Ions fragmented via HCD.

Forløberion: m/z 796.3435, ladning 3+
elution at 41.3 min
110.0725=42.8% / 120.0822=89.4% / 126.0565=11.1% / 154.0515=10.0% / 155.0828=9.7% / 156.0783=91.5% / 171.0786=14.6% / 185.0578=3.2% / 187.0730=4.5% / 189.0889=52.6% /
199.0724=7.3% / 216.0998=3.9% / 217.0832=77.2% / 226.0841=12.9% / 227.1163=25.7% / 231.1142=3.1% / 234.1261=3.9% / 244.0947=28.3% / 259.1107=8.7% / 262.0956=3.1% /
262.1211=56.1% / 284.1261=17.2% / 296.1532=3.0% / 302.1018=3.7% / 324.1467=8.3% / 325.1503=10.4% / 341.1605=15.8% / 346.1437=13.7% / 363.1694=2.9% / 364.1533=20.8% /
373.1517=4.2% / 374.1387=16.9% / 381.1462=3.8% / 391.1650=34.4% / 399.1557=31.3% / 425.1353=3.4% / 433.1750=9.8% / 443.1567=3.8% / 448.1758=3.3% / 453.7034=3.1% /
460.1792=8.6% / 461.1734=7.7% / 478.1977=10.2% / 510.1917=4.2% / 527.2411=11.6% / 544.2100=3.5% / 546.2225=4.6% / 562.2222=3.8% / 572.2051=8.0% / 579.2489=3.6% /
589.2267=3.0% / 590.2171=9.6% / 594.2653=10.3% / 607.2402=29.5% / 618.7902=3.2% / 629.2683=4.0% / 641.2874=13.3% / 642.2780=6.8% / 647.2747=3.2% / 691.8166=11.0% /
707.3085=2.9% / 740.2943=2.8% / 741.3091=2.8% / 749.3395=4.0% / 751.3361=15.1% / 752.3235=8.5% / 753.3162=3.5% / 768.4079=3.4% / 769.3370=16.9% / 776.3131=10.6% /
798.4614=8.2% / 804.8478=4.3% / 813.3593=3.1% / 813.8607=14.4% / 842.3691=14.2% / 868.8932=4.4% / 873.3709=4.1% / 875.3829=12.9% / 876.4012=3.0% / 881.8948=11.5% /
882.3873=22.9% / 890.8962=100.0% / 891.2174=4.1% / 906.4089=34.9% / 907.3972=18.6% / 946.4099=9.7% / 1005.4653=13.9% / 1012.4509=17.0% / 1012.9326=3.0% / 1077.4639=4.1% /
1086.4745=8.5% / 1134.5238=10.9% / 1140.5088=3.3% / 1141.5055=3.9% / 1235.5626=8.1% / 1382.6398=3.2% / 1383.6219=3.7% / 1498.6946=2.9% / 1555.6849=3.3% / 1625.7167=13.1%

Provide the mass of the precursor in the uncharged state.
First m/z − 1.00728, then × 3: 2386.009 Da.

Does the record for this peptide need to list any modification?
No, there is none to report.

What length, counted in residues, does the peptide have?
Length: 20 residues.

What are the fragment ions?
156.0783: y1, 227.1163: y2, 341.1605: y3, 527.2411: y4, 641.2874: y5, 769.3370: y6, 906.4089: y7, 453.7034: y7++, 1005.4653: y8, 1134.5238: y9, 1235.5626: y10, 1382.6398: y11, 691.8166: y11++, 749.3395: y12++, 813.8607: y13++, 842.3691: y14++, 890.8962: y15++, 1012.4509: y17++, 217.0832: b2, 364.1533: b3, 478.1977: b4, 607.2402: b5, 752.3235: y6-NH3, 804.8478: y13-H2O++, 881.8948: y15-H2O++, 882.3873: y15-NH3++, 946.4099: y16-H2O++, 1077.4639: y18-NH3++, 1141.5055: y19-H2O++, 199.0724: b2-H2O, 346.1437: b3-H2O, 460.1792: b4-H2O, 461.1734: b4-NH3, 589.2267: b5-H2O, 590.2171: b5-NH3, 189.0889: a2, 579.2489: a5, 155.0828: PG internal, 187.0730: GE internal, 216.0998: NE-CO internal, 226.0841: NE-H2O internal, 234.1261: FN-CO internal, 244.0947: NE internal, 262.1211: FN internal, 284.1261: EPG internal, 302.1018: GED internal, 373.1517: EFN-H2O internal, 391.1650: EFN internal, 399.1557: PGED internal, 546.2225: PGEDF internal, 647.2747: PGEDFT internal, 110.0725: imm H, 120.0822: imm F

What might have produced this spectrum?
SEFNEPGEDFTEVHQNWNAH
Est. probability: 99%

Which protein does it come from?
H/ACA ribonucleoprotein complex non-core subunit NAF1 (NAF1, Q96HR8), residues 339 to 358.

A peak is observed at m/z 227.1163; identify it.
m/z 227.1163, ion y2, the last 2 residues (AH), charge 1+.